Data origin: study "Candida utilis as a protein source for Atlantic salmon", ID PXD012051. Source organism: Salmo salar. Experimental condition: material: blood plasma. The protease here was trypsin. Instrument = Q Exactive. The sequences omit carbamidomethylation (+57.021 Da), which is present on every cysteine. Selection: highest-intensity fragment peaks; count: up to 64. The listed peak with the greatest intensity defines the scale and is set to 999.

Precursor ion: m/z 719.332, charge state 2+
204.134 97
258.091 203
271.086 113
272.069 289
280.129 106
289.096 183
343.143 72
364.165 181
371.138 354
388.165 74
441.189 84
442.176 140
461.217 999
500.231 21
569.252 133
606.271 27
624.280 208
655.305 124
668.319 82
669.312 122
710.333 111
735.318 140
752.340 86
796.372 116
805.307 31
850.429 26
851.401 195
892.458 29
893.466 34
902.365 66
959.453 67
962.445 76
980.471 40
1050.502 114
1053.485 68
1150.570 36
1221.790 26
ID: QCVAQVQYPCGK
How sure: 99%
Other contenders: none close
Formula: C60H96N18O19S2; Theoretical neutral mass: 1436.6541 Da; Intensity explained: 84%; Backbone bonds with an ion: 9 of 11; Source protein: Coagulation factor VIIi (f7i, A0ABM3D8P3); Residues: 162-173; Stretches of unproven order: A4-Q5, G11-K12
Ion assignments: 461.217 (y4+); 371.138 (b3-NH3+); 272.069 (b2-NH3+); 624.280 (y5+); 258.091 (internal PC); 851.401 (y7+); 289.096 (b2+); 364.165 (y3+); 735.318 (y6-NH3+); 442.176 (b4-NH3+); 569.252 (b5-H2O+); 655.305 (y11++); 796.372 (b7-H2O+); 1050.502 (y9+); 271.086 (b2-H2O+); 710.333 (precursor-H2O++); 204.134 (y2+); 752.340 (y6+); 441.189 (b4-H2O+); 668.319 (b6-H2O+); 962.445 (y8-NH3+); 388.165 (b3+)